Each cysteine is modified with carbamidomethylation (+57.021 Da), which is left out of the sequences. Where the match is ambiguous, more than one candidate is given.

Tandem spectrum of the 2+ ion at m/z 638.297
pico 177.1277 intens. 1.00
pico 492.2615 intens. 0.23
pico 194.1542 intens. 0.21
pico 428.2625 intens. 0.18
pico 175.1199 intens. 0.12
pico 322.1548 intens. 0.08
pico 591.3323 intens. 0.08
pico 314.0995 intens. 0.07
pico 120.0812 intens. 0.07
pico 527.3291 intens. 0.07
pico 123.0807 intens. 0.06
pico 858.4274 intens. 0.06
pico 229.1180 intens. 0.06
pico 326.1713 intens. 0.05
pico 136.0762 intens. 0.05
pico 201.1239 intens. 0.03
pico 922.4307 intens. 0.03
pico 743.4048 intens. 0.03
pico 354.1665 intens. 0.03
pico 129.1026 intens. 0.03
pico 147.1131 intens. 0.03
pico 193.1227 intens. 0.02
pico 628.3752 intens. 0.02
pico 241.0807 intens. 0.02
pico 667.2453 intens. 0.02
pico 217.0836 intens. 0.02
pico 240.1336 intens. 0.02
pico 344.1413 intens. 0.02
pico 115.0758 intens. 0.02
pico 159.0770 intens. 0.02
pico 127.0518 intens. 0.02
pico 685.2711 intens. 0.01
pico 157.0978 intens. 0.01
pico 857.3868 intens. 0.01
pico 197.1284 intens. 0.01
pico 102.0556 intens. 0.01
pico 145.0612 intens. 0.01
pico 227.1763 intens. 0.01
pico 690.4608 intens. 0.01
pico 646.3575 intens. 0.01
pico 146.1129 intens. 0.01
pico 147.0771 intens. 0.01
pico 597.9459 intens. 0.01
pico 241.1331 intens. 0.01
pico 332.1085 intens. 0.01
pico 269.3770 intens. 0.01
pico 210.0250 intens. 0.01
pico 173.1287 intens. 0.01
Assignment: (pyro)-QEIDDTVGIM(ox)R
Probability: 98%
PTMs: cyclisation to pyroglutamate on the N-terminus and oxidation on M10; Share of listed intensity explained: 35%; Bonds covered: 6 of 10; Neutral mass: 1274.579 Da
Ions assigned:
175.1199,y(1)
322.1548,y(2)
492.2615,y(4)
591.3323,y(5)
922.4307,y(8)
241.0807,b(2)
354.1665,b(3)
685.2711,b(6)
428.2625,y(4)-64
527.3291,y(5)-64
628.3752,y(6)-64
743.4048,y(7)-64
326.1713,a(3)
314.0995,internal-DDT-18
332.1085,internal-DDT
102.0556,immonium E

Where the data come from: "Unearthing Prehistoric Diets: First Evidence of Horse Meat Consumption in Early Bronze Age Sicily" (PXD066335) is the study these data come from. Sample details: material: pottery residue (ceramic sherd powder); setting: archaeological site, Early Bronze Age ritual enclosure; time: Early Bronze Age (third millennium BCE); extract: sequential acidic and alkaline SDS extraction, pooled. The proteins underwent trypsin digestion. Acquisition was done on Q Exactive Plus. These are deconvoluted peaks, so an ion of higher charge, the precursor included, can appear at its 1+ m/z.